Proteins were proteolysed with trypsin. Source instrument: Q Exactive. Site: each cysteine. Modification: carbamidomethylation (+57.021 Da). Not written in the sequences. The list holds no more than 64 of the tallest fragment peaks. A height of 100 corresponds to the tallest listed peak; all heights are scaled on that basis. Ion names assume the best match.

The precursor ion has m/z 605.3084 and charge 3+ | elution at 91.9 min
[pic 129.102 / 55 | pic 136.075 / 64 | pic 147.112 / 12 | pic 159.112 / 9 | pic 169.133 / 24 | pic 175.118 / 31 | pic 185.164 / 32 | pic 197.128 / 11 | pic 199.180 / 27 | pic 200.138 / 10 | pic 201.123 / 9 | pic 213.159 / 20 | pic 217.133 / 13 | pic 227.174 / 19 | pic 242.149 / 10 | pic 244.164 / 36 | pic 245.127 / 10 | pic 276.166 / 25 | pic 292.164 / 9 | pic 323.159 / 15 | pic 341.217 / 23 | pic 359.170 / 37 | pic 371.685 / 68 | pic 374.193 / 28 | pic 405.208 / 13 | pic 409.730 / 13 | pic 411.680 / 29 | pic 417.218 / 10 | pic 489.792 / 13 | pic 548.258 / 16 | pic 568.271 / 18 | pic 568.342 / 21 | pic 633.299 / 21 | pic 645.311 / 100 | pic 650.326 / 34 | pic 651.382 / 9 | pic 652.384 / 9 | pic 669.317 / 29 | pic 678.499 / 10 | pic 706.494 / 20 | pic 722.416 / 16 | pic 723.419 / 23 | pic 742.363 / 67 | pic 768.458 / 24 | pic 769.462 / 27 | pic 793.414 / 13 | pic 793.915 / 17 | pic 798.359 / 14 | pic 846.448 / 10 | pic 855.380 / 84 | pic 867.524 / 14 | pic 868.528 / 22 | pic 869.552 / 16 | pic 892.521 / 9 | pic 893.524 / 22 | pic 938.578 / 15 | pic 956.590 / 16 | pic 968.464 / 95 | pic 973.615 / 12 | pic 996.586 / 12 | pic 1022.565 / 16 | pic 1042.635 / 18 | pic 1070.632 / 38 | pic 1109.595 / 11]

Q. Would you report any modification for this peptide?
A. Nope.

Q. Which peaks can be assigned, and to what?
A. 175.118 y1 +R | 276.166 y2 +T | 405.208 y3 +E | 568.271 y4 +Y | 669.317 y5 +T | 798.359 y6 +E | 855.380 y7 +G | 968.464 y8 +L | 292.164 b2 +YK | 650.326 b5 +PFN | 374.193 b6++ +P | 846.448 b7 +V | 633.299 b5-NH3 | 359.170 int. PFN | 136.075 imm(Y)

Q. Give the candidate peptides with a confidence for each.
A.
#1 YKPFNPVLGETYETR	high, 99%
Another precursor seems to contribute: ILIRPIYSNPPMNGAR, charge 3, m/z 604.67; its peaks: 227.174 b2 | 417.218 y4 | 548.258 y5 | 645.311 y6 | 706.494 b6 | 742.363 y7 | 869.552 b7 | 956.590 b8 | 1070.632 b9